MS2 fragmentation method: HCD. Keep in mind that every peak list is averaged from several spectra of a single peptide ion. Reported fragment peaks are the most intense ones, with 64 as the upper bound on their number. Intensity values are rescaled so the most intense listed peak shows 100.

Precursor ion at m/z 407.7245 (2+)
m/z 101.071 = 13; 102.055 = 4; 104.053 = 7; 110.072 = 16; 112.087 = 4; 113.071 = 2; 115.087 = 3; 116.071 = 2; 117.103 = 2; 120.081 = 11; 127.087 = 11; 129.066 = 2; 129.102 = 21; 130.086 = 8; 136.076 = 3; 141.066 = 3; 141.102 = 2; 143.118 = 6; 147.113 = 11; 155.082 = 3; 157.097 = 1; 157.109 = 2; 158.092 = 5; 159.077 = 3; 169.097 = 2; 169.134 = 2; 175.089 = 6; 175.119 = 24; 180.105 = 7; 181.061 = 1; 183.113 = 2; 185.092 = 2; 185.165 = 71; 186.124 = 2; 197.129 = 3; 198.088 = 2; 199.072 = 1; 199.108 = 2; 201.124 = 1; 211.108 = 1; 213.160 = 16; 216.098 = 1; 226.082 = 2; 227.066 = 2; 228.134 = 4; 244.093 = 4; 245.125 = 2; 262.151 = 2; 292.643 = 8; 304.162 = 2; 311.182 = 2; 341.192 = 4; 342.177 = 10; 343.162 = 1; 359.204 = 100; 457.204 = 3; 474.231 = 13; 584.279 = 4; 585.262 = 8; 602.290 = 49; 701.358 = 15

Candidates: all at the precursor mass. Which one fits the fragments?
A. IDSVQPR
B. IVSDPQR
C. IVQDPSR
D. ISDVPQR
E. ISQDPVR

C. In terms of matched b and y ions, the counts are 2 for A, 4 for B, 7 for C, 3 for D and 3 for E.

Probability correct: 0.99
Fragment assignments: 101.071 imm. Q, 112.087 imm. R-NH3, 157.097 int(PS-CO), 157.109 y1-H2O, 158.092 y1-NH3, 175.119 y1, 185.092 int(PS), 185.165 a2, 213.160 b2, 216.098 int(QD-CO), 228.134 int(VQ), 244.093 int(QD), 245.125 y2-NH3, 262.151 y2, 292.643 y5-H2O++, 341.192 y3-H2O, 342.177 y3-NH3, 343.162 int(VQD), 359.204 y3, 457.204 y4-NH3, 474.231 y4, 584.279 y5-H2O, 585.262 y5-NH3, 602.290 y5, 701.358 y6